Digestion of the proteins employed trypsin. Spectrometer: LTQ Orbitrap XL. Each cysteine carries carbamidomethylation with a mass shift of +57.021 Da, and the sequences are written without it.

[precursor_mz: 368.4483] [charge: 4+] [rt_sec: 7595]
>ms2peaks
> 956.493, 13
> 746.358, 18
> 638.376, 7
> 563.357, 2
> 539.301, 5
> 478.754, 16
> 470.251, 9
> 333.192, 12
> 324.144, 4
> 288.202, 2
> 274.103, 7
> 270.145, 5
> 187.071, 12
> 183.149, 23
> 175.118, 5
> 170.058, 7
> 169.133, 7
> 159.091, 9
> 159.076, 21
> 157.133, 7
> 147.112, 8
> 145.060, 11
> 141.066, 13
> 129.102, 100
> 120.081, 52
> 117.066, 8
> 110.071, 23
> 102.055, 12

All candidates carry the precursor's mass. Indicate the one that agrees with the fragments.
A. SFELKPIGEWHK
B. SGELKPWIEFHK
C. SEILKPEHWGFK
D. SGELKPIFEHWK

D, that is, SGELKPIFEHWK.

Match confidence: confident
Labelled peaks: y1-H2O at 129.102 | immonium F at 120.081 | immonium H at 110.071 | internal GE-CO at 159.076 | y5 at 746.358 | y7²⁺ at 478.754 | y7 at 956.493 | internal GE at 187.071 | y2 at 333.192 | immonium E at 102.055 | b2 at 145.060 | y3 at 470.251 | immonium W at 159.091 | y1 at 147.112 | a2 at 117.066 | b3 at 274.103 | internal HW at 324.144